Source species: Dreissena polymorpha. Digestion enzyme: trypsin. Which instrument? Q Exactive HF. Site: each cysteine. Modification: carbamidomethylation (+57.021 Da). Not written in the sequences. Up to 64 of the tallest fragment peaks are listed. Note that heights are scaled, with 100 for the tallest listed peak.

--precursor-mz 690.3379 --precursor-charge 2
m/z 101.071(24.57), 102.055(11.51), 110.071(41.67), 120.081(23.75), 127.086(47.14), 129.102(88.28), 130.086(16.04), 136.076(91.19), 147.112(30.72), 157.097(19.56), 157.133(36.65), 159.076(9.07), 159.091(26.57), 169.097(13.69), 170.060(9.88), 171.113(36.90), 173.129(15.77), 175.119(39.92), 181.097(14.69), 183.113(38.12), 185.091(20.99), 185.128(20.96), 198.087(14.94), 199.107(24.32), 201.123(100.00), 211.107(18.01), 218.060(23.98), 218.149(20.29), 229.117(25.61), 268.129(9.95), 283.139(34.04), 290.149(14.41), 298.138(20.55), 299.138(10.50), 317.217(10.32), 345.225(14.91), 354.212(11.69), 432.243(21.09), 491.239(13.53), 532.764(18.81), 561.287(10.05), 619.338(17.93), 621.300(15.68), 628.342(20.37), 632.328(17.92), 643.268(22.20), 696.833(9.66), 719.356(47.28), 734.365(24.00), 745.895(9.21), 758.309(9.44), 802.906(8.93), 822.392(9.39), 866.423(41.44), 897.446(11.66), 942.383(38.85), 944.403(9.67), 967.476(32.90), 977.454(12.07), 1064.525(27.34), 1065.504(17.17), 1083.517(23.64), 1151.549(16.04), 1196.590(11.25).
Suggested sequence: EVSPTFSAEDVAK - firm
Modified residues: none; Precursor mass error: -0.3 ppm; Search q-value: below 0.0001; Protein's organism: Dreissena polymorpha; Measured neutral mass: 1378.661 Da
Fragment annotation: {"102.055": "a1", "120.081": "immonium F", "129.102": "y1-H2O", "130.086": "y1-NH3", "147.112": "y1", "201.123": "a2", "211.107": "b2-H2O", "218.149": "y2", "229.117": "b2", "298.138": "b3-H2O", "317.217": "y3", "432.243": "y4", "532.764": "y10++", "561.287": "y5", "632.328": "y6", "719.356": "y7", "866.423": "y8", "967.476": "y9", "1064.525": "y10", "1151.549": "y11"}